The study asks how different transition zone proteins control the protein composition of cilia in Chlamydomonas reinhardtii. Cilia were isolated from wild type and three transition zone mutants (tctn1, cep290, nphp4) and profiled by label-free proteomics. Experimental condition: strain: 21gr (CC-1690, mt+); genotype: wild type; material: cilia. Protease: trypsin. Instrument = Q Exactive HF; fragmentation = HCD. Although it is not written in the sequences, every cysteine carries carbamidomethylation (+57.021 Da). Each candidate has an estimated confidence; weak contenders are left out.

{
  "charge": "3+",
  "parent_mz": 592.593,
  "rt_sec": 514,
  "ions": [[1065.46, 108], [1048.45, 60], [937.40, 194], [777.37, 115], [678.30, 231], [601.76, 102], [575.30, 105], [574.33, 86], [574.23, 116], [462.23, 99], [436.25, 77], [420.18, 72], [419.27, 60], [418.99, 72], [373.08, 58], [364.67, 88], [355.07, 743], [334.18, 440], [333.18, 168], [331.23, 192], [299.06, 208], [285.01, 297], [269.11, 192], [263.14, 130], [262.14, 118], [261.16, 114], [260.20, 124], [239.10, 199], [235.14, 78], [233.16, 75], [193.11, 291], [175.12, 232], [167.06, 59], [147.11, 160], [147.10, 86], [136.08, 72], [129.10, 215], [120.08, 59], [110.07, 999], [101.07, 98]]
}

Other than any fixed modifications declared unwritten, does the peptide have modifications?
No.

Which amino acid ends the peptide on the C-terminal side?
It is arginine (R).

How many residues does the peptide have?
The peptide is 15 residues long.

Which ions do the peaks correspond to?
175.12,y1+ +R
462.23,y4+ +ASE
678.30,y6+ +SE
777.37,y7+ +V
937.40,y8+ +C
1065.46,y9+ +Q
601.76,y10++ +H
269.11,b2+ +HM
420.18,b7++
101.07,Q immonium
110.07,H immonium
136.08,Y immonium

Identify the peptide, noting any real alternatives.
1) HMAYAHQCVSEASER (high)

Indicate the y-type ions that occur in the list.
y1, y4, y6, y7, y8, y9 and y10.

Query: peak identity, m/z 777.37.
What appears at m/z 777.37 is y7+, namely the last 7 residues (VSEASER), charge 1+.

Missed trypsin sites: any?
Zero.

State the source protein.
Dynein beta chain, flagellar outer arm (ODA4, Q39565), residues 3068 to 3082 (not unique: other genes encoding it, 1).